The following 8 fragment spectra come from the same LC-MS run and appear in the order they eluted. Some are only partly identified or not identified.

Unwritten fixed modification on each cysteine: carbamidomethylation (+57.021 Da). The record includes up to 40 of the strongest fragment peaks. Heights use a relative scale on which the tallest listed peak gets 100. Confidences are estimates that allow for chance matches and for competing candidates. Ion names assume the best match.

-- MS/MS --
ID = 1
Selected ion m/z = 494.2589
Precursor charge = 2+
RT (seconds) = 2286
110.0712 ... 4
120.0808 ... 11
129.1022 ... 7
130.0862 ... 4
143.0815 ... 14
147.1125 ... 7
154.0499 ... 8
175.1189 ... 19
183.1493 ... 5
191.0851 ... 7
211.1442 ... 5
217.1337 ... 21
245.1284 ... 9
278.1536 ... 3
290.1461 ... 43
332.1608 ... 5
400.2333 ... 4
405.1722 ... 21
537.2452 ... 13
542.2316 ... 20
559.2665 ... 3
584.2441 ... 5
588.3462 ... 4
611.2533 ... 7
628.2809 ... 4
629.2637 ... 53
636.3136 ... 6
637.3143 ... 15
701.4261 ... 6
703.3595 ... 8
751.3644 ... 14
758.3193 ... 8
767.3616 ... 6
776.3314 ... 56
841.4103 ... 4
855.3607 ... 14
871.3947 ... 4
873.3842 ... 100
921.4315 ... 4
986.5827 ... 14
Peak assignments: y1 +K at 147.1125, b2 +AA at 143.0815, b9 at 841.4103, y1-18 at 129.1022, y1-17 at 130.0862, b8-17 at 767.3616
Ranking: {"AADINVAEGK": "low"}

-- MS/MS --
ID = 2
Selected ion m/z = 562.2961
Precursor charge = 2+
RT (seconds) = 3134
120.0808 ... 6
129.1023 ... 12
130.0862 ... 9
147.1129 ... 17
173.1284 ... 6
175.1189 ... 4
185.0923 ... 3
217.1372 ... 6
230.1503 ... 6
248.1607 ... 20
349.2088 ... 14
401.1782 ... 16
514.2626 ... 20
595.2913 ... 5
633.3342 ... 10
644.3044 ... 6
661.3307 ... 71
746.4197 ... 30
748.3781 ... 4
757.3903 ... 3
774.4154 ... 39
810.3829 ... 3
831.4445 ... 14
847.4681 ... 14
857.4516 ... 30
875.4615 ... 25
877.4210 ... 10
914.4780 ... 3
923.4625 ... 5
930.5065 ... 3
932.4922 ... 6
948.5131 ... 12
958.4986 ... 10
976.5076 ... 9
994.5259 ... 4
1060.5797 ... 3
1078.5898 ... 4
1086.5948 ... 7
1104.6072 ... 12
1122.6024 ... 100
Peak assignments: y1 +K at 147.1129, y5 at 595.2913, y7 +TN at 810.3829, y8 +I at 923.4625, y1-18 at 129.1023, y1-17 at 130.0862, a2 at 173.1284
Ranking: {"TVITNPGYMK": "high", "TVLTNPGYMK": "very low"}
Mass alone cannot separate the I and L versions.
Likely co-fragmented peptide: REDLFITTK, charge 2, m/z 561.81; its peaks: y2 at 248.1607, y3 at 349.2088, b3 at 401.1782, b4 at 514.2626, b5 at 661.3307, b6 at 774.4154, b7 at 875.4615, b8 at 976.5076

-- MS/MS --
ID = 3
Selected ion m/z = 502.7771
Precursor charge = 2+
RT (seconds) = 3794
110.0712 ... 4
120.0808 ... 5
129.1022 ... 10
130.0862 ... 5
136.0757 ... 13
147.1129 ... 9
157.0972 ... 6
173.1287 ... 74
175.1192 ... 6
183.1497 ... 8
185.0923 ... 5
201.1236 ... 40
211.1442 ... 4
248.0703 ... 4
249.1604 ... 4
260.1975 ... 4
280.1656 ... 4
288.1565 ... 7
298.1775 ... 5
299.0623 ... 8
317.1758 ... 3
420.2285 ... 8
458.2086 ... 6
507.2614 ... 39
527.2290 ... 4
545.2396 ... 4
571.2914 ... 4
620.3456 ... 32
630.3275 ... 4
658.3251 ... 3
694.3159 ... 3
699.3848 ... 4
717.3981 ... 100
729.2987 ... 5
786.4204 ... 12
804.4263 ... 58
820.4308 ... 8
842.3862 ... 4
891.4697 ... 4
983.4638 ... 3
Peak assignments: y1 +K at 147.1129, y2 +I at 260.1975, y3 +C at 420.2285, y4 +S at 507.2614, y5 +L at 620.3456, y6 +P at 717.3981, y7 +S at 804.4263, b2 +SL at 201.1236, b3 +S at 288.1565, y1-18 at 129.1022, y1-17 at 130.0862, y6-18 at 699.3848, y7-18 at 786.4204, a2 at 173.1287, int SP-28 at 157.0972, int PL-28 at 183.1497, int SP at 185.0923, int PL at 211.1442, int SC at 248.0703, int LSP-18 at 280.1656, int LSP at 298.1775, int PLSC at 458.2086, int PLSCI at 571.2914
Ranking: {"SLSPLSCIK": "very high"}

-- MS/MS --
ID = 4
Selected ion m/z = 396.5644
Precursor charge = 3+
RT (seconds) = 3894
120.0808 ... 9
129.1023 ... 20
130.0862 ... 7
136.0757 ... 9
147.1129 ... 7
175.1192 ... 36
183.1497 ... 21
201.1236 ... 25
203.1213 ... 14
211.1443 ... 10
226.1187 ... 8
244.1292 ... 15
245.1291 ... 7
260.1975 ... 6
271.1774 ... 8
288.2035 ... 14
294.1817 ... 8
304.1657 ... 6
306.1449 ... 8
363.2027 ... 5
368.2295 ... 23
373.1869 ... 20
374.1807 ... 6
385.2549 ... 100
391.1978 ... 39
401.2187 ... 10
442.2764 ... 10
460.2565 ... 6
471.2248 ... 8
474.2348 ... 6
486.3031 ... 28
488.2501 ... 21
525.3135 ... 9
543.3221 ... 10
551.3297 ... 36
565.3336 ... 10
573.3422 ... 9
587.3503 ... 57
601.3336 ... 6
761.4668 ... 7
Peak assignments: y1 +R at 175.1192, y2 +L at 288.2035, y3 +P at 385.2549, y4 +T at 486.3031, y5 +T at 587.3503, y5^2 at 294.1817, b2 +DK at 244.1292, b3 +F at 391.1978, b4 +P at 488.2501, b5 +I at 601.3336, y2-17 at 271.1774, y3-17 at 368.2295, b2-18 at 226.1187, b3-18 at 373.1869, b4-17 at 471.2248, a3 at 363.2027, a4 at 460.2565, a5 at 573.3422, int PI-28 at 183.1497, int PI at 211.1443, int FP at 245.1291, Imm-F at 120.0808
Ranking: {"DKFPITTPLR": "very high"}

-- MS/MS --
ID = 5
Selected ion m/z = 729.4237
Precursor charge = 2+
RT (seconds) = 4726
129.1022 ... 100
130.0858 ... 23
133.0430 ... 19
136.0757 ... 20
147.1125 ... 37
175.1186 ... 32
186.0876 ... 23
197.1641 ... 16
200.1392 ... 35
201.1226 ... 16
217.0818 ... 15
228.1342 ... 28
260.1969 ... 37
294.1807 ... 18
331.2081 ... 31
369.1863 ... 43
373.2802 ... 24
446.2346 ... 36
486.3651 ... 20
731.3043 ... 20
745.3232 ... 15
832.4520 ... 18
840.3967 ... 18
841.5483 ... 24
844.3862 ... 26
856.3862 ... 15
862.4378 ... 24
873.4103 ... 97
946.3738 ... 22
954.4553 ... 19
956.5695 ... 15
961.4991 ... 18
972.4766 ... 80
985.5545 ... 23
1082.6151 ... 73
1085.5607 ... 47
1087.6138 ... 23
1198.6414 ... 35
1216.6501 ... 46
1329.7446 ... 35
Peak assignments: y1 +K at 147.1125, y2 +L at 260.1969, y3 +L at 373.2802, y4 +L at 486.3651, y8 at 841.5483, y9 +D at 956.5695, y10 +M at 1087.6138, y11 +E at 1216.6501, y12 +L at 1329.7446, b8 at 873.4103, b9 +V at 972.4766, b10 +L at 1085.5607, b11 +L at 1198.6414, y1-18 at 129.1022, y1-17 at 130.0858, b8-17 at 856.3862, int GQ at 186.0876, int QV-28 at 200.1392, int QV at 228.1342
Ranking: {"KLEMDAGQVLLLK": "very high"}

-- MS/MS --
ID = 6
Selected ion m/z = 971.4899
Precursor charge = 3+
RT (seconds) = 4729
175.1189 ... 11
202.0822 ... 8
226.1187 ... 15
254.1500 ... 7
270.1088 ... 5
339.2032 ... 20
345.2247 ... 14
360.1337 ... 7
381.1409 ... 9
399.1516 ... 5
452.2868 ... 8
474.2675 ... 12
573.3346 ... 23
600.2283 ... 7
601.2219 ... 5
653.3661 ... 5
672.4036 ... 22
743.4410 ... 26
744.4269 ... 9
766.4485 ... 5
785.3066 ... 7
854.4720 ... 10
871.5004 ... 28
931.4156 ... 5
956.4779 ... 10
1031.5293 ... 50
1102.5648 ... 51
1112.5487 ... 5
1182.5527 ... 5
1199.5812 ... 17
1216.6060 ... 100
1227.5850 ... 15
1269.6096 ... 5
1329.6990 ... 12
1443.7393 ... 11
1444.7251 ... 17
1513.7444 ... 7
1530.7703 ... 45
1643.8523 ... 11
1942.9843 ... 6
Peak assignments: y1 +R at 175.1189, y3 +AV at 345.2247, y4 +E at 474.2675, y5 +V at 573.3346, y6 +V at 672.4036, y7 +A at 743.4410, y8 +Q at 871.5004, y9 +C at 1031.5293, y10 +A at 1102.5648, y11 +N at 1216.6060, y12 +I at 1329.6990, y13 +N at 1443.7393, y14 +S at 1530.7703, y15 +I at 1643.8523, b9 at 931.4156, b12 +PQL at 1269.6096, y8-17 at 854.4720, y11-17 at 1199.5812, y14-17 at 1513.7444, b3-18 at 270.1088, b4-18 at 399.1516, b6-18 at 600.2283, b8-18 at 785.3066, int NS at 202.0822, int PQ at 226.1187, int PQL at 339.2032, int ACQ at 360.1337, int PQLI at 452.2868, int PQLISN at 653.3661
Ranking: {"EGTENSQGKPQLISNINACQAVVEAVR": "very high"}

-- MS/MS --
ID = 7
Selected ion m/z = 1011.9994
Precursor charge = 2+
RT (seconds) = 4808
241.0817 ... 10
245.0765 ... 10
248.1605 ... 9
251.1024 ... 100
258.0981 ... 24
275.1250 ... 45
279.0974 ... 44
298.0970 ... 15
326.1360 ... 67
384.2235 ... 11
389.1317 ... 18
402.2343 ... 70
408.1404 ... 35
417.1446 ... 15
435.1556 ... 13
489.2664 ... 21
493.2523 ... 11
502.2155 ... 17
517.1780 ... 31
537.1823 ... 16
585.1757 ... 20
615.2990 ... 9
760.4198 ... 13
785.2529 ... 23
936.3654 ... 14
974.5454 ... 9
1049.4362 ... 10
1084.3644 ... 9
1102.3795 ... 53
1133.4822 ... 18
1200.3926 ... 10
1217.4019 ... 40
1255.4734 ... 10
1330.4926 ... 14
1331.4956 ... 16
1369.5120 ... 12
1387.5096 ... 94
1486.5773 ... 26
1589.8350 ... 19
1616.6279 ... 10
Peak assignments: y2 +TK at 248.1605, y4 +PG at 402.2343, y5 +S at 489.2664, y8 +GTL at 760.4198, y10 +TL at 974.5454, b2 +HH at 275.1250, b3 +C at 435.1556, b7 at 936.3654, y4-18 at 384.2235, b3-18 at 417.1446, int CPM at 389.1317, int PMCL at 502.2155, int PMCLI at 615.2990
Ranking: {"HHCPMCLITLGTLSPGTK": "high"}

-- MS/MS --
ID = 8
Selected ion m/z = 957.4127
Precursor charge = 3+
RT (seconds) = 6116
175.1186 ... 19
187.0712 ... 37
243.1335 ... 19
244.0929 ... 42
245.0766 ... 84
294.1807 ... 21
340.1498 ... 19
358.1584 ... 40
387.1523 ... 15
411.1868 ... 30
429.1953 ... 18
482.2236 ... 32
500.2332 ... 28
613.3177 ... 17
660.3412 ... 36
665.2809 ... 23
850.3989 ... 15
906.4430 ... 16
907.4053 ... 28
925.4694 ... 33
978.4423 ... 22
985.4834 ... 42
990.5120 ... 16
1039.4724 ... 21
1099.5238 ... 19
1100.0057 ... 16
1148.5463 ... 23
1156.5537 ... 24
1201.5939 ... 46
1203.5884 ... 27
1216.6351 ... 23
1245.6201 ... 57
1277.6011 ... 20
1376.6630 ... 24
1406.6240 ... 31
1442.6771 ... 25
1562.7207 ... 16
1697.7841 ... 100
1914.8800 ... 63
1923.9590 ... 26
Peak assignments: b2 +ED at 245.0766, b3 +L at 358.1584, b4 +A at 429.1953, b5 +A at 500.2332, b6 +L at 613.3177, b9 +EKD at 985.4834, b10 +Y at 1148.5463, b11 +E at 1277.6011, b12 +E at 1406.6240, b14 +VG at 1562.7207, b3-18 at 340.1498, b4-18 at 411.1868, b5-18 at 482.2236, int GEG at 244.0929, int EAEG at 387.1523
Ranking: {"EDLAALEKDYEEVGLDSTEAEGEGGED": "high"}

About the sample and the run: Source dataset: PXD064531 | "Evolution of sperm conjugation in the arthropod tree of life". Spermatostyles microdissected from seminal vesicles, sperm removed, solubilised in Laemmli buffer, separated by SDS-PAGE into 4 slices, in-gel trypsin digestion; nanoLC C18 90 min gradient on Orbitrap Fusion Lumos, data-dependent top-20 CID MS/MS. The sample: organism: Cuerna striata; material: spermatostyles (pooled from several males); extract: SDS-PAGE gel slice, in-gel tryptic digest; fraction: gel slice 3. Protease used: trypsin. Spectra were acquired on Orbitrap Fusion Lumos.